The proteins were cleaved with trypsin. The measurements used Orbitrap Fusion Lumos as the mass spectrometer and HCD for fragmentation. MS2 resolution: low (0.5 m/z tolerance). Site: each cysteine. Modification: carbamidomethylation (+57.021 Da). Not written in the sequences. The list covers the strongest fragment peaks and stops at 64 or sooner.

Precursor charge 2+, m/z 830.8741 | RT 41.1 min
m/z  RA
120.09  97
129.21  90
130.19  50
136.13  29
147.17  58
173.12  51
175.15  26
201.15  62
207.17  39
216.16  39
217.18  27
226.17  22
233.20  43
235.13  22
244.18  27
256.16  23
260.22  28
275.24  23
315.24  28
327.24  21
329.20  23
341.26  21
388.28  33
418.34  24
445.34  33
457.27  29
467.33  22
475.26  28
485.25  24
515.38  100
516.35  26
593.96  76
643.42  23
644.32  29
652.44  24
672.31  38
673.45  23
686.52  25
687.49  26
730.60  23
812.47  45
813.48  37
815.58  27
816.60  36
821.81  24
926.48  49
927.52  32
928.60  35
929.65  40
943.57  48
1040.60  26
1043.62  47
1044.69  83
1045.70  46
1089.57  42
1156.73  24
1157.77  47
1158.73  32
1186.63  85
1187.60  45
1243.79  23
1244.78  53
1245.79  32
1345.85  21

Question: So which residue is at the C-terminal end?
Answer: Lysine (K).

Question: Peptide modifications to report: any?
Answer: Yes. To be listed: cyclisation to pyroglutamate on the N-terminus.

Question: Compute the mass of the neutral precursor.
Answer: 1659.734 Da, which is the difference m/z − 1.00728 multiplied by 2.

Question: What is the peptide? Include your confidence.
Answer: [Gln->pyro-Glu]-QEFSPYNCHPSALK - confident, 99%

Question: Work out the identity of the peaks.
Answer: 120.09 -> immonium F, 129.21 -> y1-H2O, 136.13 -> immonium Y, 147.17 -> y1, 260.22 -> y2, 388.28 -> b3, 418.34 -> y4, 457.27 -> b4-H2O, 475.26 -> b4, 515.38 -> y5, 516.35 -> y5 M+1, 593.96 -> y10^2+, 652.44 -> y6, 812.47 -> y7, 821.81 -> prec-H2O^2+, 926.48 -> y8, 927.52 -> y8 M+1, 1089.57 -> y9, 1186.63 -> y10, 1187.60 -> y10 M+1